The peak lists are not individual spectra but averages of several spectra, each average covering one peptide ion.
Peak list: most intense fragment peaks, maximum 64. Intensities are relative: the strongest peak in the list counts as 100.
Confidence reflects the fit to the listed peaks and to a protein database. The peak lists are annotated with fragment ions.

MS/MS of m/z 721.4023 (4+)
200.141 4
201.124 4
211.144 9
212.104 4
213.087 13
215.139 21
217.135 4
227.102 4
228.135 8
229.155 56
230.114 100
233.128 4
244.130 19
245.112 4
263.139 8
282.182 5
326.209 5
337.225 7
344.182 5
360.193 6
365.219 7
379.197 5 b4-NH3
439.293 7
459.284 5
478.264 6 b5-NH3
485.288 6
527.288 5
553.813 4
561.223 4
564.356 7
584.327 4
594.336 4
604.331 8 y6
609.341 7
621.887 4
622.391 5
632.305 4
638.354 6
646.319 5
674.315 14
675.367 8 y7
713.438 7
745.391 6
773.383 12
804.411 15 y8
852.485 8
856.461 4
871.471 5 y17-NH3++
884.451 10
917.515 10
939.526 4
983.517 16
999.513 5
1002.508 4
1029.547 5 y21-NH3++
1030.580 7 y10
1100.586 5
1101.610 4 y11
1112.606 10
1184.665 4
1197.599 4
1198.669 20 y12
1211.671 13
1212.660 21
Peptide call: QPVAVIVTSGTAVANLYPALIEAGLTGEK
Estimated probability: 0.90
Not ruled out: -
Modified residues: none | Cleavages seen: 6 of 28 | Residues whose order the peaks leave open: Q1-Y17, G24-K29

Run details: The biological material was derived from Escherichia coli. Which fragmentation method? HCD.